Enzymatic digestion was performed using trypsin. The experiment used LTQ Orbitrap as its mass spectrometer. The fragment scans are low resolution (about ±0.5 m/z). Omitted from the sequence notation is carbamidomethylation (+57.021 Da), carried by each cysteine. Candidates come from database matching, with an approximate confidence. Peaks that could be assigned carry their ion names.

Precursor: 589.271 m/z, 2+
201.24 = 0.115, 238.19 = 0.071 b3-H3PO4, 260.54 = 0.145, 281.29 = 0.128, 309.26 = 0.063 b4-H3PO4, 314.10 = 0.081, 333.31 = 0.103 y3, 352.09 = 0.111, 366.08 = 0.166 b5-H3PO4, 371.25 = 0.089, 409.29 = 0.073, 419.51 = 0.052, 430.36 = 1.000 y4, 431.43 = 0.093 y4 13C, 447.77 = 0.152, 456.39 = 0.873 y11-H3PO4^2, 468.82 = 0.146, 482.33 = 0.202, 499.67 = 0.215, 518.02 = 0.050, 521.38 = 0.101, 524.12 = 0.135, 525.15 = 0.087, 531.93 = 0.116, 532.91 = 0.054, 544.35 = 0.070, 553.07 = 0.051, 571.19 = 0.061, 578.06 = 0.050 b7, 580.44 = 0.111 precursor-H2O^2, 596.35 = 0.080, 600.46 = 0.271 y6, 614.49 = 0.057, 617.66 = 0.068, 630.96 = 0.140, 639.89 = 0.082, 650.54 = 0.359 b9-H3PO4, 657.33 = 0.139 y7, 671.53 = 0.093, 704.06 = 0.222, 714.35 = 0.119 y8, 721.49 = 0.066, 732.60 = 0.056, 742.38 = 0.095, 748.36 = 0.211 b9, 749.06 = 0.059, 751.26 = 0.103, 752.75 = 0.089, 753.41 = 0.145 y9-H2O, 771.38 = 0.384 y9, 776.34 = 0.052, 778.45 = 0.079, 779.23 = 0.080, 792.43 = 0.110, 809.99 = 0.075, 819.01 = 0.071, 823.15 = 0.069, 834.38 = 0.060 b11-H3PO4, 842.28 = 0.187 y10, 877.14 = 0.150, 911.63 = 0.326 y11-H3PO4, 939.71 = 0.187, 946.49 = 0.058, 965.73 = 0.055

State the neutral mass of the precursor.
First m/z − 1.00728, then × 2: 1176.527 Da.

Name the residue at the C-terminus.
Arginine (R).

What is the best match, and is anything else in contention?
APS(ph)AGGGGLPSAR
Confidence: secure, 99%

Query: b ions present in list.
b7 and b9.

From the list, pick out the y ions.
y3, y4, y6, y7, y8, y9 and y10.

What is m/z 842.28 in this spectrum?
m/z 842.28 is identified as y10, representing the last 10 residues (AGGGGLPSAR), charge 1+.